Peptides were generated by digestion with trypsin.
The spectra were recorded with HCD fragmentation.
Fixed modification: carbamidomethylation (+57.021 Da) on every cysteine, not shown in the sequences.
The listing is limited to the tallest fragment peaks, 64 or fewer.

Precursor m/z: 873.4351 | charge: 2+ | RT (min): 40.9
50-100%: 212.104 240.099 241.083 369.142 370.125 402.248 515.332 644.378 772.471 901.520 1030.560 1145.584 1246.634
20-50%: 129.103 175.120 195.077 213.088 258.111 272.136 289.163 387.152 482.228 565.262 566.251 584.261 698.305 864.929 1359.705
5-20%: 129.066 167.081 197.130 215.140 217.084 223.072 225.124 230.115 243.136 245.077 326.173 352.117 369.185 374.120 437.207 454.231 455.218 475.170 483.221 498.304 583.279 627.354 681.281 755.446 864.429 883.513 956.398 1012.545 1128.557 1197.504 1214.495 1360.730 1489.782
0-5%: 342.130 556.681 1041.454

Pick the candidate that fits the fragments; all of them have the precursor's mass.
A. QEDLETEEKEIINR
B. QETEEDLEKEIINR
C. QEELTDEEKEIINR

The peptide is QEELTDEEKEIINR (C).

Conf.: secure, 99%
Interpreted peaks: y1 +R 175.120, y2 +N 289.163, y3 +I 402.248, y4 +I 515.332, y5 +E 644.378, y6 +K 772.471, y7 +E 901.520, y8 +E 1030.560, y9 +D 1145.584, y10 +T 1246.634, y11 +L 1359.705, b2 +QE 258.111, b3 +E 387.152, y2-NH3 272.136, y4-NH3 498.304, y5-NH3 627.354, y6-NH3 755.446, y7-H2O 883.513, y8-H2O 1012.545, y9-NH3 1128.557, b2-H2O 240.099, b2-NH3 241.083, b3-H2O 369.142, b3-NH3 370.125, b4-H2O 482.228, b5-H2O 583.279, b5-NH3 584.261, b6-H2O 698.305, b8-H2O 956.398, a2 230.115, p-H2O^2 864.429, p-NH3^2 864.929, internal LT-H2O 197.130, internal LT 215.140, internal TD 217.084, internal EL-H2O 225.124, internal EL 243.136, internal DE 245.077, internal DEE 374.120, internal TDEE 475.170